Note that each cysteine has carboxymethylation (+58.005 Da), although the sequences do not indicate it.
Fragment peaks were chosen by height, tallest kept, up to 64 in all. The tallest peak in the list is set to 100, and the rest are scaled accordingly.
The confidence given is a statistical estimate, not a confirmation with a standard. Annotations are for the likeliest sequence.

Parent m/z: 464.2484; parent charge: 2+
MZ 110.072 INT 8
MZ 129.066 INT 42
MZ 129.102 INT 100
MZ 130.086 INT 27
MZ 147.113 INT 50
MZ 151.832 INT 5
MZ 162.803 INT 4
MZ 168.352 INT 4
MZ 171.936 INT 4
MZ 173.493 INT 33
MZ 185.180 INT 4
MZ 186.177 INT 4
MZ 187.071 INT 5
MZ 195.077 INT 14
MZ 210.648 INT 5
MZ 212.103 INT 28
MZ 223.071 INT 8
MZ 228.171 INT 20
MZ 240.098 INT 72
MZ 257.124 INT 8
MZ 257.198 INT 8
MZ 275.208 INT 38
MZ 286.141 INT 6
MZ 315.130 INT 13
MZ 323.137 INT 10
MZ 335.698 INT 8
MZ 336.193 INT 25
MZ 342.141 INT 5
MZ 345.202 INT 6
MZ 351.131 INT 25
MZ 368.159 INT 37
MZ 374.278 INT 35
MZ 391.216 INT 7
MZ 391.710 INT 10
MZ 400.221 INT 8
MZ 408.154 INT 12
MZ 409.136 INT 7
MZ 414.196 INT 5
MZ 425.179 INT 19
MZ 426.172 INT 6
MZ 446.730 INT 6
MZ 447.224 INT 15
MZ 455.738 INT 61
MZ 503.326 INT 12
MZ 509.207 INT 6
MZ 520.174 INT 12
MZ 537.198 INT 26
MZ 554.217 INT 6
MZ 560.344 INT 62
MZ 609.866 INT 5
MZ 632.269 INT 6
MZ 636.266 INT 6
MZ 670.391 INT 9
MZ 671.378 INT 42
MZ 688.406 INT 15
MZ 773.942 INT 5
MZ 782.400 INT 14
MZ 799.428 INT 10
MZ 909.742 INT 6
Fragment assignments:
mz,ion
147.113,y1 +K
503.326,y5
560.344,y6 +G
671.378,y7 +E(-18.01)
336.193,y7++
799.428,y8 +Q
400.221,y8++
257.124,b2 +QQ
368.159,b3 +E(-18.01)
425.179,b4 +G
129.102,y1-H2O
130.086,y1-NH3
782.400,y8-NH3
391.216,y8-H2O++
391.710,y8-NH3++
240.098,b2-NH3
351.131,b3-NH3
408.154,b4-NH3
455.738,parent-NH3++
First choice: QQE(-18.01)GGIVSK - probable
Molecular formula: C39H66N12O14 | Calculated monoisotopic mass: 926.4821 Da | Mass error: +0.1 ppm | Backbone bonds with an ion: 5 of 8 | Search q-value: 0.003 | From protein: Heat shock protein beta-8 (HSPB8, Q9UJY1) | Taxon: Homo sapiens | Measured neutral mass: 926.482 Da | Residues whose order the peaks leave open: G5-S8

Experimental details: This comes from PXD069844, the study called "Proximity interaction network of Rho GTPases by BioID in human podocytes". Source organism: Homo sapiens. Doxycycline-induced BirA-Rho GTPase, 50 uM biotin 16 h, RIPA lysis, streptavidin pulldown, gel stacking band, trypsin digestion, nanoLC 3 h gradient, Orbitrap Fusion HCD, Mascot search. Digest: trypsin. Spectra were acquired on Orbitrap Fusion.